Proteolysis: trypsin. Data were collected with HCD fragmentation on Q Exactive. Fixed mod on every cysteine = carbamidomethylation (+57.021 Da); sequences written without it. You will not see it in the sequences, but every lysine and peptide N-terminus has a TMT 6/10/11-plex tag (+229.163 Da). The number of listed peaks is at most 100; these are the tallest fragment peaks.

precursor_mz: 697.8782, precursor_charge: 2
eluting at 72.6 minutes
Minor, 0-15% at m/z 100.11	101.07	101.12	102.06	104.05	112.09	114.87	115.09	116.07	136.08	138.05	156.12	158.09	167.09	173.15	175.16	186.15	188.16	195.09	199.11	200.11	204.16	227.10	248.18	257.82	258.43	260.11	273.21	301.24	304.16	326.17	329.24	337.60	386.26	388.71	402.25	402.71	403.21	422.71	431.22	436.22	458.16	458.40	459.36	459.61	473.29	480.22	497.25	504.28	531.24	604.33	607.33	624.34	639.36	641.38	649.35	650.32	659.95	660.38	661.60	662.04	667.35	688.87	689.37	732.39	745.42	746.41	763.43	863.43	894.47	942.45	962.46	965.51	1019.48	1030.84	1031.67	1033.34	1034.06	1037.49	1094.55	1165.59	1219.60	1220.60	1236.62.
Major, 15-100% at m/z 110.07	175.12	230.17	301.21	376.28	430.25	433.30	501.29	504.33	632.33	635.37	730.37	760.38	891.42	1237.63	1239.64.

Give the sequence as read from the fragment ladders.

The precursor appears at m/z 697.8782 with charge 2+; its neutral mass is 1393.742 Da.

From the C-terminus, the y series, with water plus one proton (19.018) as its origin:
y1 376.28: +357.26 = K(+229.16)
y2 433.30: +57.02 = G
y3 504.33: +71.03 = A
y4 635.37: +131.04 = M
y5 763.43: +128.06 = Q
y6 894.47: +131.04 = M
y7 965.51: +71.04 = A
y8 1094.55: +129.04 = E
Delta mass, final y ion to intact peptide (MH+): 300.20 = A with the terminal +229.16

Start at 1.007 (a proton) and follow the b series from the N-terminus:
b1 301.21: +300.20 = A with the terminal +229.16
b2 430.25: +129.04 = E
b3 501.29: +71.04 = A
b4 632.33: +131.04 = M
b5 760.38: +128.05 = Q
b6 891.42: +131.04 = M
b7 962.46: +71.04 = A
b8 1019.48: +57.02 = G
Difference between MH+ less water and the last b ion: 357.26 = K(+229.16)

The match is AEAMQMAGK (calculated mass 1393.746 Da).

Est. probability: 99%
Peaks accounted for: imm Q at 101.07; imm E at 102.06; imm M at 104.05; intact tag at 230.17; int. MAG at 260.11; a1 at 273.21; b1 at 301.21; y1 at 376.28; a2 at 402.25; b2 at 430.25; y2 at 433.30; a3 at 473.29; b3 at 501.29; y3 at 504.33; a4 at 604.33; b4 at 632.33; y4 at 635.37; precursor-H2O++ at 688.87; precursor-NH3++ at 689.37; a5 at 732.39; y5-NH3 at 746.41; b5 at 760.38; y5 at 763.43; a6 at 863.43; b6 at 891.42; y6 at 894.47; b7 at 962.46; y7 at 965.51; b8 at 1019.48; y8 at 1094.55